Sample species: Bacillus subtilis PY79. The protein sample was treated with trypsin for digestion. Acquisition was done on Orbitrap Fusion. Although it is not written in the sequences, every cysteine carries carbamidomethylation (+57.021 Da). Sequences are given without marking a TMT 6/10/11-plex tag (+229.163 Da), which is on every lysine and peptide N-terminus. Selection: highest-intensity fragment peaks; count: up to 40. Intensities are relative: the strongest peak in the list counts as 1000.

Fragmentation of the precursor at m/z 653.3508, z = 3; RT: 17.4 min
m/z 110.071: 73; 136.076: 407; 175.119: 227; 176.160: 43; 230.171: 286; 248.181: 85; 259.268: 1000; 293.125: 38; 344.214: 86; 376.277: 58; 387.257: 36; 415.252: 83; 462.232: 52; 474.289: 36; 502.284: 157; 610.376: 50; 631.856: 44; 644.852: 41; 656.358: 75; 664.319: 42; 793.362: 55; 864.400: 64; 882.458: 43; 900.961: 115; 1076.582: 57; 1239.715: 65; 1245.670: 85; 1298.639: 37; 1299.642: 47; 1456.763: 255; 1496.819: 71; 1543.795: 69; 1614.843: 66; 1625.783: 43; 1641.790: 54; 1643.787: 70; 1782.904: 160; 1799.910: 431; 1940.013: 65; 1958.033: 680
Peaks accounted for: 175.119 y1 +R; 462.232 y4 +ATD; 1456.763 y11; 1543.795 y12 +S; 1614.843 y13 +A; 344.214 b1 +N; 415.252 b2 +A; 502.284 b3 +S; 656.358 b5 +PG; 882.458 b7 +PE; 1239.715 b8 +K; 1496.819 b10 +QE; 387.257 a2; 474.289 a3; 1958.033 p; 230.171 tag ion
Sequences that fit:
#1 NASPGPEKQEATDR (prob. 99%)
PTMs: only the fixed ones; Calculated monoisotopic mass: 1957.0271 Da; Mass error: +1.8 ppm; Species: Bacillus subtilis; Measured neutral mass: 1957.031 Da